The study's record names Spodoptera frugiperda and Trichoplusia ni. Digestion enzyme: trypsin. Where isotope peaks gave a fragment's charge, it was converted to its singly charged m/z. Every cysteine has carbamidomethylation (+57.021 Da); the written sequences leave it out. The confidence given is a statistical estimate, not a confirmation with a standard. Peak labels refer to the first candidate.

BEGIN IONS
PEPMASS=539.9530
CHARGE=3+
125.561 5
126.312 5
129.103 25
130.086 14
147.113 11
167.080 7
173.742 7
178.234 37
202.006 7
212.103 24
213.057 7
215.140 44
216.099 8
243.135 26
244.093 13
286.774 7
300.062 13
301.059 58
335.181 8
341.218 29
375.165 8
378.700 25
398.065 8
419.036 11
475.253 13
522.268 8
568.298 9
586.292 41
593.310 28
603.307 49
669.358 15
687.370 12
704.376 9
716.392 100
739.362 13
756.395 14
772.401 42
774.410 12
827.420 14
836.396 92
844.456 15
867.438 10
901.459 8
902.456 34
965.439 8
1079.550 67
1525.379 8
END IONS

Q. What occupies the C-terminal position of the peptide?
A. That is lysine (K).

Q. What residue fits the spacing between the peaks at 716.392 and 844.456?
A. The interval measures 128.064 and matches glutamine (Q), residue mass 128.059.

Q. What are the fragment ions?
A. y1 = 147.113, y4 = 475.253, y5 = 603.307, y6 = 716.392, y7 = 844.456, b4 2+ = 243.135, b6 = 687.370, b7 = 774.410, b8 = 902.456, y1-H2O = 129.103, y1-NH3 = 130.086, y5-NH3 = 586.292, y7-NH3 = 827.420, b5-H2O = 568.298, b6-H2O = 669.358, b6-H2O 2+ = 335.181, b7-H2O = 756.395, b7-H2O 2+ = 378.700, int(SQ) = 216.099, int(NE) = 244.093

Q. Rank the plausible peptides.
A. {"KLNETTSQLQQAEK": "confident, 99%"}

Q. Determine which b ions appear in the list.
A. b4, b6, b7 and b8.

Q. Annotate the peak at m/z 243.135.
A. m/z 243.135 is labelled b4 2+, which refers to the first 4 residues (KLNE), charge 2+.

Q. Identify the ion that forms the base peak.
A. Peak at m/z 716.392, assigned y6: the last 6 residues (LQQAEK), charge 1+.

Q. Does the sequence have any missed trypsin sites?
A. The chain stayed uncut after K1, which makes 1.